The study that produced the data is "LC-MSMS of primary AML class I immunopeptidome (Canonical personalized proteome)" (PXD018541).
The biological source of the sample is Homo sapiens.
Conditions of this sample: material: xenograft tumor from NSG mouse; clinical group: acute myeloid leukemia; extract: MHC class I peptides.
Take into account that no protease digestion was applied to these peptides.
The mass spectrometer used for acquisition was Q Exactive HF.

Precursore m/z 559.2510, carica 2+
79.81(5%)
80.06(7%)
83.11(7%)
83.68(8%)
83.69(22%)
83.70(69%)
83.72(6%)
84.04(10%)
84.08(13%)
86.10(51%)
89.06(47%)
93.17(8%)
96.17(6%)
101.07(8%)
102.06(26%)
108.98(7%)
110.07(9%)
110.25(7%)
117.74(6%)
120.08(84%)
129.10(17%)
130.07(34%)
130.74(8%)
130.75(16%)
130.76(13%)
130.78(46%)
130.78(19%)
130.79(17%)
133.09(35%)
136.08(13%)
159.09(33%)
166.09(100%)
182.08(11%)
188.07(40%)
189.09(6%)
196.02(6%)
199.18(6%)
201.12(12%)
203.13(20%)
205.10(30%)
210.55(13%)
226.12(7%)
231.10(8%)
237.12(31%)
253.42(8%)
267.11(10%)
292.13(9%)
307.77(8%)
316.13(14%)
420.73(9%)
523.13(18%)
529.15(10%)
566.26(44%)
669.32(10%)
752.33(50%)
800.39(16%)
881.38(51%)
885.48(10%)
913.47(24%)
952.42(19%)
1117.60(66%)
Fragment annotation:
166.09  y1 +F
237.12  y2 +A
267.11  b2 +HE
566.26  b5 +IGE
752.33  b6 +W
881.38  b7 +E
952.42  b8 +A
84.04  E-H2O immonium
86.10  L/I immonium
102.06  E immonium
110.07  H immonium
120.08  F immonium
159.09  W immonium
Call: HEIGEWEAF
Match probability: 0.99
Modifications: none; Matched intensity: 39%; Bonds covered: 5 of 8; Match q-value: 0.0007; Protein: Ras association domain-containing protein 3 (RASSF3, Q86WH2); Position in protein: 185-193; Measured neutral mass: 1116.487 Da; Order not shown by the fragments: H1-E2, I3-E5